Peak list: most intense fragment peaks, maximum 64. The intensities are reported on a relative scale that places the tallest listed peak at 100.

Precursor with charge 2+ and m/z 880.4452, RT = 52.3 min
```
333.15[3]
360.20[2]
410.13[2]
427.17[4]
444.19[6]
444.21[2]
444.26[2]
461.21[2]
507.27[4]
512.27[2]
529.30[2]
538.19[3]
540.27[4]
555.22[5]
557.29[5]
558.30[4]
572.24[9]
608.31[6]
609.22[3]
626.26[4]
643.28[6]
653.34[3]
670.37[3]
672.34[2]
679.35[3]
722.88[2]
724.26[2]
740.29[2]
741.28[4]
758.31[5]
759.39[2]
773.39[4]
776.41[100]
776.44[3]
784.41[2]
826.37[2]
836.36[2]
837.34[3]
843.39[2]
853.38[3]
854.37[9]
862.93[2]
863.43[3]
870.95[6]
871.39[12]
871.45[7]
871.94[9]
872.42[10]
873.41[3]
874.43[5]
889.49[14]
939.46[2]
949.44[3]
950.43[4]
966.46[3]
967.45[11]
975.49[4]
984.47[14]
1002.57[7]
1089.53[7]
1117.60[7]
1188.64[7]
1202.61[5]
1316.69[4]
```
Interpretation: QLSDILNTTTNNPTAR via the M+1 peak - 90%
Elemental formula: C72H123N23O28 | Monoisotopic mass: 1757.8908 Da | Explained intensity: 20% | Bond coverage: 10 of 15 | Residues whose order the peaks leave open: Q1-L2, S3-D4, P13-R16
Matched peaks: 444.26 [y4], 558.30 [y5], 672.34 [y6], 773.39 [y7], 874.43 [y8], 975.49 [y9], 1089.53 [y10], 1202.61 [y11], 759.39 [y14++], 444.21 [b4], 557.29 [b5], 670.37 [b6], 784.41 [b7], 540.27 [b5-NH3], 653.34 [b6-NH3], 529.30 [a5], 870.95 [precursor-H2O++], 871.45 [precursor-NH3++], 871.94 [precursor-NH3++ iso1]

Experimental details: Source organism: Adineta vaga. Bdelloid rotifer Adineta vaga was exposed to X-ray radiation and its soluble proteome was compared with non-irradiated animals at several times after irradiation. The aim was to find proteins induced by ionizing radiation, such as a horizontally acquired DNA ligase. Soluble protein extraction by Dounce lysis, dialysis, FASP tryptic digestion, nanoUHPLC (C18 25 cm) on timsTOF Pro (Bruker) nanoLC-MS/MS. Sample conditions: material: whole animal soluble protein extract. Digestion was done with trypsin. Mass spectrometer: timsTOF Pro.